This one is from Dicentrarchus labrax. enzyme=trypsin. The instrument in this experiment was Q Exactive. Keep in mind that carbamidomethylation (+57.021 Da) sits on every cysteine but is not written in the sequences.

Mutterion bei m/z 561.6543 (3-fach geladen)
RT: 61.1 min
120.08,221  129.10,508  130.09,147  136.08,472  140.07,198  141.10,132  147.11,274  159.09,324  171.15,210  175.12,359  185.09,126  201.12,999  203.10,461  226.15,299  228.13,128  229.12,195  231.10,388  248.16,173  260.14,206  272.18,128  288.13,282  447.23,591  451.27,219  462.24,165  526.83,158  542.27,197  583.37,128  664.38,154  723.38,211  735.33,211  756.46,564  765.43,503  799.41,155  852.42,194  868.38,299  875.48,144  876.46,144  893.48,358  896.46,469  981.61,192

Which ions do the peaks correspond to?
129.10 = y1-H2O; 130.09 = y1-NH3; 147.11 = y1; 159.09 = W immonium; 203.10 = a2; 231.10 = b2; 248.16 = y2; 451.27 = internal-PKPQ; 526.83 = y10²⁺; 583.37 = y11²⁺; 756.46 = y7; 981.61 = y9

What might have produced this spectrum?
TETWIAPKPQAVITK [0.99]

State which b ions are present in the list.
b2.